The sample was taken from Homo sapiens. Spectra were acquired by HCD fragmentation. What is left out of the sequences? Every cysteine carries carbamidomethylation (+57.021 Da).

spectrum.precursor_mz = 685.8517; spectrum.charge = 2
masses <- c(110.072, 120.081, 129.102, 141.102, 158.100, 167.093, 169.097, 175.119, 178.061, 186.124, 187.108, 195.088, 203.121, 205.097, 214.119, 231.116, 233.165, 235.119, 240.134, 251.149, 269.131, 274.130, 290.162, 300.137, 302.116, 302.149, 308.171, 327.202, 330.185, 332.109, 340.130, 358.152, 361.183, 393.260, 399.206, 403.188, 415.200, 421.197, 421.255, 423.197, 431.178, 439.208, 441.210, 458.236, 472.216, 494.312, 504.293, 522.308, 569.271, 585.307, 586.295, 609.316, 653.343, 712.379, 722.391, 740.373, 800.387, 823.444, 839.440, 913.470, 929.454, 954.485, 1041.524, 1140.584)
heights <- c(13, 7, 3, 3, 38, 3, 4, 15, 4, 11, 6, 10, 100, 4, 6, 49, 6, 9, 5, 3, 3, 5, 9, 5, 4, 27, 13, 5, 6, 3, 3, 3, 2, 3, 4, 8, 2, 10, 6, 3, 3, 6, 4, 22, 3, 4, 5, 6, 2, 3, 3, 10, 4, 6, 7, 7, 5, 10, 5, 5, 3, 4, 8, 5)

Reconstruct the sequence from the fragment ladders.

The precursor is at m/z 685.8517, its charge is 2+, and its neutral mass is 1369.689 Da.

y ions read from the C-terminal end; the starting point is water plus a proton (19.018):
y1 205.097: +186.079 = W
y2 302.149: +97.052 = P
y3 439.208: +137.059 = H
y5 609.316: +170.108 = possibly A + V, or G + L/I (order not shown)
y6 722.391: +113.075 = L/I
y7 823.444: +101.053 = T
y8 954.485: +131.041 = M
y9 1041.524: +87.039 = S
y10 1140.584: +99.060 = V
From: last y ion; to: whole peptide (MH+); difference: 230.11 = possibly M + V (order not shown)

b series, read from the N-terminus, starting from a proton (1.007):
b2 231.116: +230.109 = possibly E + T, or M + V (order not shown)
b3 330.185: +99.069 = V

Putting the steps together: <230.109>VSMTL<170.108>HPW. This is not a full sequence. Leu and Ile weigh the same, so both are written L.

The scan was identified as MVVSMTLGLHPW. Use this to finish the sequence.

MV accounts for the 230.109 gap (calc. 230.109).
GL accounts for the 170.108 gap (calc. 170.106).
Total: 1369.689 Da calculated, 1369.689 Da from the precursor.

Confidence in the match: confident
Explained peaks: 110.072 [imm(H)] | 169.097 [int(VS-H2O)] | 187.108 [int(VS)] | 203.121 [a2] | 205.097 [y1] | 231.116 [b2] | 235.119 [int(HP)] | 251.149 [int(LH)] | 302.149 [y2] | 308.171 [int(GLH)] | 330.185 [b3] | 399.206 [b4-H2O] | 421.197 [y3-H2O] | 421.255 [int(LGLH)] | 439.208 [y3] | 609.316 [y5] | 722.391 [y6] | 823.444 [y7] | 954.485 [y8] | 1041.524 [y9] | 1140.584 [y10]